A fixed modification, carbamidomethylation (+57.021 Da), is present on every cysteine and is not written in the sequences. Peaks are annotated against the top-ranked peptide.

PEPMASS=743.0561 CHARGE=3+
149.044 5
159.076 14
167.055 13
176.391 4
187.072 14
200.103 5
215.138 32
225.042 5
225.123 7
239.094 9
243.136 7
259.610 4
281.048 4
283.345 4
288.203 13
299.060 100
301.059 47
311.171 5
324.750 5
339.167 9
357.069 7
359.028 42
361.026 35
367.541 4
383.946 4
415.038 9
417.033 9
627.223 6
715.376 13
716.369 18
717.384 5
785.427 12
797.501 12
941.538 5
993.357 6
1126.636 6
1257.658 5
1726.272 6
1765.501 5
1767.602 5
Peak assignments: 797.501 y7; 1126.636 y10; 785.427 y14^2; 187.072 b2; 159.076 a2
Likeliest peptide: DAGSDLVAQIMSNQPNLGLRK
Confidence in the match: 0.90
Close rivals: n/a
Mods: none
Mass error: +1.7 ppm
Precursor neutral mass: 2226.146 Da
Residues whose order the peaks leave open: D1-A2, G3-V7, A8-M11, S12-Q14, P15-K21

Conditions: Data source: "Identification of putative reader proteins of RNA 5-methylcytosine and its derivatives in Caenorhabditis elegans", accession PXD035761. Biological source: Caenorhabditis elegans. Recorded for this sample: material: whole worm lysate, RNA bait pulldown; time: gravid adult; medium: NGM plates with E. coli HB101. Protease used: trypsin. Spectra were acquired on Q Exactive. Processing: isotope clusters collapsed and converted to charge 1; other peaks left as measured.